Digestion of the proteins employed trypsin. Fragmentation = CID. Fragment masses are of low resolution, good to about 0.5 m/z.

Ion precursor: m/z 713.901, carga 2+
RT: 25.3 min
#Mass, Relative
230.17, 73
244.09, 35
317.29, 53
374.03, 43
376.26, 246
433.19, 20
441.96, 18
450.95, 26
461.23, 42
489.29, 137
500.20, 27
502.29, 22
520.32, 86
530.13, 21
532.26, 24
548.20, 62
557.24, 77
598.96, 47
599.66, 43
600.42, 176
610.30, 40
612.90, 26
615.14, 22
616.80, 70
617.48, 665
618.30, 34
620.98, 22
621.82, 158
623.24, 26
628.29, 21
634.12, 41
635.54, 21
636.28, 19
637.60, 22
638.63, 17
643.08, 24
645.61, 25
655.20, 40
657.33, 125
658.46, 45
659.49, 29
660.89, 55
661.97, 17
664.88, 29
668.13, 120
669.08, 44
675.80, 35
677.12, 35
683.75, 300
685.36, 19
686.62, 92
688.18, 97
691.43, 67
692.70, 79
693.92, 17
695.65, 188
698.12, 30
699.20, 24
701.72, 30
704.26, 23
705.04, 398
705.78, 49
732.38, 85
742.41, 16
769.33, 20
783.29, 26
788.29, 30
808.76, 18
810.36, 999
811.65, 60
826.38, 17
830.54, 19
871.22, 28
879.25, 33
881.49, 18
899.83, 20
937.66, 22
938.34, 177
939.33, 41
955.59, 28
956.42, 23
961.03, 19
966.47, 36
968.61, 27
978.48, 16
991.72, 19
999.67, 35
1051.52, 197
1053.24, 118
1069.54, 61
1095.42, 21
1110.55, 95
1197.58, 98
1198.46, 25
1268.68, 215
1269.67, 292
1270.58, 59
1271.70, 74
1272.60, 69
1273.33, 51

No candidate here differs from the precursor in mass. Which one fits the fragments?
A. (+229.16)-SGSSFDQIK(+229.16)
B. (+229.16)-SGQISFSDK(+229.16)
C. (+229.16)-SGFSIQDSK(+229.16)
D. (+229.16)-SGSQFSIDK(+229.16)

The answer is (+229.16)-SGSSFDQIK(+229.16), option A. Matched b and y ions: 16 for A, 8 for B, 6 for C and 9 for D.

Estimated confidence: 99%
Assigned peaks: 317.29 = b1; 376.26 = y1; 433.19 = a3; 461.23 = b3; 489.29 = y2; 520.32 = a4; 548.20 = b4; 600.42 = y3-NH3; 617.48 = y3; 618.30 = y3 iso1; 705.04 = parent-H2O++; 732.38 = y4; 810.36 = b6; 938.34 = b7; 939.33 = b7 iso1; 966.47 = y6; 1051.52 = b8; 1110.55 = y8